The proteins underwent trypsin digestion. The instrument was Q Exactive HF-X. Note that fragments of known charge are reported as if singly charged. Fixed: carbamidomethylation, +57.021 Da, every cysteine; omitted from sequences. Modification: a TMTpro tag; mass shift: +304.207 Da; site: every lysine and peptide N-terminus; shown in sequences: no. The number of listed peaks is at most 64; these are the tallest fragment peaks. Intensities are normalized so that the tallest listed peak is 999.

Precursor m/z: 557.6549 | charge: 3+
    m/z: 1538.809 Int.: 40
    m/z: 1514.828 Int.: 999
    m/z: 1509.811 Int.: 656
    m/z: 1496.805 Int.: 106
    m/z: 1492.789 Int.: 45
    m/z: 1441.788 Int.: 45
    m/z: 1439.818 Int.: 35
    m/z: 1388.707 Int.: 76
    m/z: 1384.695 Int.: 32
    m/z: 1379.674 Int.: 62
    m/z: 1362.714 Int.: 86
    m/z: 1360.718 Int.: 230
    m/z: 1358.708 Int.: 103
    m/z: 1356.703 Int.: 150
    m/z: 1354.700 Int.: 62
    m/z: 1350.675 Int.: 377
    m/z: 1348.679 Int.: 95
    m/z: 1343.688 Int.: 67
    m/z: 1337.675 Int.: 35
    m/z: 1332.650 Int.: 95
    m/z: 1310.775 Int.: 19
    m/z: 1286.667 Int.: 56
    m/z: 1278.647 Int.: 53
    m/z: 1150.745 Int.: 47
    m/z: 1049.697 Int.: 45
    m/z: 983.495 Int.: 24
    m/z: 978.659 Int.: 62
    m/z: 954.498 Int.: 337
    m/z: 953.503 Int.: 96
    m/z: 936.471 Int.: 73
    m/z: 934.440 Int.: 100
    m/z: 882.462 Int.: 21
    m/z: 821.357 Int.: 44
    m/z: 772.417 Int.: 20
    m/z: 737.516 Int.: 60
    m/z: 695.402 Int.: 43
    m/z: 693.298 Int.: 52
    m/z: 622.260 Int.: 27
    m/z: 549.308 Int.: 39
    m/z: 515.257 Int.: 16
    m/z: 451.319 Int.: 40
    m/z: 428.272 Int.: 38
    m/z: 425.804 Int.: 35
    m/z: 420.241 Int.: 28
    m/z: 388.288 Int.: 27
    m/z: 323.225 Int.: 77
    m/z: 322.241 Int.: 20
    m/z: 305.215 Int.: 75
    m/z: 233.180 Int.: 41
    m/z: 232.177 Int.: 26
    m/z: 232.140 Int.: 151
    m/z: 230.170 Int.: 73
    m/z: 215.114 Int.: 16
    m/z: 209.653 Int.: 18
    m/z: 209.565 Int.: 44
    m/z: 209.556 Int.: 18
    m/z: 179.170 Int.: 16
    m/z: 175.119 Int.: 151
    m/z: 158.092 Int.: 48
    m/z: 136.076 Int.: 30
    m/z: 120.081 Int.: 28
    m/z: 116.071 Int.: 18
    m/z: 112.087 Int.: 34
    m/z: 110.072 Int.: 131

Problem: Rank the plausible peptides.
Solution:
- KLQATCEGR | 99%

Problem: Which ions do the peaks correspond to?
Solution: 175.119 is y1, 232.140 is y2, 622.260 is y5, 693.298 is y6, 821.357 is y7, 934.440 is y8, 737.516 is b1, 425.804 is b2 2+, 978.659 is b3, 1049.697 is b4, 1150.745 is b5, 1310.775 is b6, 1439.818 is b7, 158.092 is y1-NH3, 215.114 is y2-NH3, 112.087 is imm. R-NH3, 305.215 is intact tag